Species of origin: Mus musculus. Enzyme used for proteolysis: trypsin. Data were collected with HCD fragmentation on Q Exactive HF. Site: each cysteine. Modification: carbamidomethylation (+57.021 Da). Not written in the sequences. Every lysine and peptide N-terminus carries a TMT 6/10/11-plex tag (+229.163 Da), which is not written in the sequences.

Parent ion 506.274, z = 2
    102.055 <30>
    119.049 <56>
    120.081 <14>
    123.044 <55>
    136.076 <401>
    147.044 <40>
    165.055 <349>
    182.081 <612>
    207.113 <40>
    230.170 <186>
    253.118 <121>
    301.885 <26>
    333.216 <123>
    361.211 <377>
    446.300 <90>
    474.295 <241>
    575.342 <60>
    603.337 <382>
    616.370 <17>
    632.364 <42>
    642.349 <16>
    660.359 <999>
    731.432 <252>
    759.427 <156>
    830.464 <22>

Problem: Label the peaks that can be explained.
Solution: y1 +Y 182.081, y2 +A 253.118, b1 +M 361.211, b2 +I 474.295, b3 +E 603.337, b4 +G 660.359, b5 +V 759.427, b6 +A 830.464, b4-H2O 642.349, a1 333.216, a2 446.300, a3 575.342, a4 632.364, a5 731.432, immonium E 102.055, immonium Y 136.076, whole tag 230.170

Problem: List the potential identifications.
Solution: MIEGVAY
Assignment confidence: near certain

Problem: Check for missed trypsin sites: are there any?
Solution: The peptide contains none.

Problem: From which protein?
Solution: Myosin-binding protein C, cardiac-type (Mybpc3, O70468), residues 832 to 838 (shared; other genes: 1).

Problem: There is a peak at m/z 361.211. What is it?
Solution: The signal at m/z 361.211 is annotated b1: the first residue (M), charge 1+.